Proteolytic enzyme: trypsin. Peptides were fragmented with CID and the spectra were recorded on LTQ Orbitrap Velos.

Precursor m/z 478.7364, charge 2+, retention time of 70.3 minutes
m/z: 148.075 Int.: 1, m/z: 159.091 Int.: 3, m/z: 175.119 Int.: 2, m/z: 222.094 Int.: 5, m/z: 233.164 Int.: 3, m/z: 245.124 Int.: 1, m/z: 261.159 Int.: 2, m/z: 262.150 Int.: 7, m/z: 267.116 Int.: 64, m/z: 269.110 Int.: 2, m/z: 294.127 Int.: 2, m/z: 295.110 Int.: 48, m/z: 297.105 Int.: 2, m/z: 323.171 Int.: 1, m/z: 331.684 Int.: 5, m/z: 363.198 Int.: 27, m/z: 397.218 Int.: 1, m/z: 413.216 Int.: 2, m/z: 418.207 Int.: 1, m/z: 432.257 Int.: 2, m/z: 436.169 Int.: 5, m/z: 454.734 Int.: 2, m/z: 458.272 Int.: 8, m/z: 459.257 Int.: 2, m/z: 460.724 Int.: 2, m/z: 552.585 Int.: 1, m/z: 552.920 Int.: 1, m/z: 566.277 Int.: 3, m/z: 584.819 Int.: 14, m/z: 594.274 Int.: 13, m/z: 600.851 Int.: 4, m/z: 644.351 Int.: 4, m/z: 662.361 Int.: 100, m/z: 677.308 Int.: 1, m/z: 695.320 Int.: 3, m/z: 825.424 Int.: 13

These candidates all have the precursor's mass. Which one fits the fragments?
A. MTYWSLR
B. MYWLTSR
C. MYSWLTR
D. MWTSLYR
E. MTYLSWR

MYWLTSR, labeled B.

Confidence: 0.99
Fragment ions:
m/z 175.119: y(1) +R
m/z 262.150: y(2) +S
m/z 363.198: y(3) +T
m/z 662.361: y(5) +WL
m/z 331.684: y(5) 2+
m/z 825.424: y(6) +Y
m/z 413.216: y(6) 2+
m/z 295.110: b(2) +MY
m/z 594.274: b(4) +WL
m/z 695.320: b(5) +T
m/z 245.124: y(2)-NH3
m/z 458.272: y(4)-H2O
m/z 459.257: y(4)-NH3
m/z 644.351: y(5)-H2O
m/z 323.171: y(5)-NH3 2+
m/z 677.308: b(5)-H2O
m/z 267.116: a(2)
m/z 566.277: a(4)
m/z 159.091: W immonium